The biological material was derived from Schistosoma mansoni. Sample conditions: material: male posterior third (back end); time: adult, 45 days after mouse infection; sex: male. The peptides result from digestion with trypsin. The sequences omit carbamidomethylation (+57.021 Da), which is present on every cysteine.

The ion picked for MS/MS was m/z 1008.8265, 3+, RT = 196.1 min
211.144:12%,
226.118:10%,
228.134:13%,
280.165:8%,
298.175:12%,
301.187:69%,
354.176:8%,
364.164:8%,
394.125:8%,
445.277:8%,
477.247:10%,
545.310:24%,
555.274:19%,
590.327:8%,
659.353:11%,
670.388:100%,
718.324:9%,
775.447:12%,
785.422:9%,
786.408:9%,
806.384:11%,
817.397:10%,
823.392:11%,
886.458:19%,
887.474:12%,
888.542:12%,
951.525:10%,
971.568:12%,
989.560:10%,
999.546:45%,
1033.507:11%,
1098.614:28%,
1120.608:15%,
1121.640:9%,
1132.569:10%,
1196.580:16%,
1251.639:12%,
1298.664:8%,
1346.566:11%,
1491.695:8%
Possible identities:
- GIKPEHIITMMYDDIAYNLM[+15.9949]NPFPGK: strong
Modifications: oxidation on M20
Formula: C137H210N32O39S3
Calculated monoisotopic mass: 3023.4595 Da
Mass error: -0.6 ppm
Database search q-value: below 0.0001
Precursor neutral mass: 3023.458 Da
Peak identities: 301.19 (y3) | 545.31 (y5) | 659.35 (y6) | 806.38 (y7) | 1033.51 (y9) | 1196.58 (y10) | 775.45 (b7) | 888.54 (b8) | 989.56 (b9) | 1120.61 (b10) | 1251.64 (b11) | 971.57 (b9-H2O) | 364.16 (int(PEH)) | 394.13 (int(YDD)) | 477.25 (int(PEHI)) | 590.33 (int(PEHII))